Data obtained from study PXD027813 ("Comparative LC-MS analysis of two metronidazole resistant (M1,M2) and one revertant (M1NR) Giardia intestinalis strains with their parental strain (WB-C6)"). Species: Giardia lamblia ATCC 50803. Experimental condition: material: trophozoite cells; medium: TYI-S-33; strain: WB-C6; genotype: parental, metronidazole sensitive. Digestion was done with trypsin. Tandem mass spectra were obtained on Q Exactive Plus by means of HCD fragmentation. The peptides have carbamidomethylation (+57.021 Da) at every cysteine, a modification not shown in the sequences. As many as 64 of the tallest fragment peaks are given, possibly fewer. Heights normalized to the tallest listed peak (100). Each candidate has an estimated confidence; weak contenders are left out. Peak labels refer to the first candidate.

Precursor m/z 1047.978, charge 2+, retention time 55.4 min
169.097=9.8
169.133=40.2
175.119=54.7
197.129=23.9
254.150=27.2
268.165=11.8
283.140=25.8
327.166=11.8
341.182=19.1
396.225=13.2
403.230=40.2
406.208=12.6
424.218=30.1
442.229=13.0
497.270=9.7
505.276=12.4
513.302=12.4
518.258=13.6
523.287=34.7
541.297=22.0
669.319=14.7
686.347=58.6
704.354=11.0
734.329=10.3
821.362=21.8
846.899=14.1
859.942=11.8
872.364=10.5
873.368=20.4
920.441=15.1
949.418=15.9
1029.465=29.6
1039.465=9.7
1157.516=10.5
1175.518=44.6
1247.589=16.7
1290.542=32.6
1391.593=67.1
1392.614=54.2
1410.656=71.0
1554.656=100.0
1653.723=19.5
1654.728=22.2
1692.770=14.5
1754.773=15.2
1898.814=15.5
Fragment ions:
1554.66	y14
1391.59	y13
686.35	b7-H2O
175.12	y1
1175.52	y11
169.13	a2
403.23	y3
523.29	b6-H2O
1290.54	y12
424.22	b5-H2O
254.15	b3
197.13	b2
1654.73	y15 13C
541.30	b6
821.36	y7
1653.72	y15
341.18	b4
949.42	y9
1898.81	y18
1754.77	y16
920.44	b9
518.26	y4
442.23	b5
513.30	a6
704.35	b7
1157.52	y11-H2O
734.33	y6
1039.47	prec-NH3^2+
Best hit: PVGSTVYTDEPGASSEDLDR 99%
Modifications: none
Backbone bonds with an ion: 14 of 19
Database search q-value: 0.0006
Protein match: Axoneme-associated protein GASP-180 (GL50803_00137716, A0A644F983)
Location: 780-799
Protein's organism: Giardia intestinalis
Neutral mass: 2093.941 Da
Order not fixed by the main ion series: P1-V2, E10-P11, G12-A13, S15-E16, L18-D19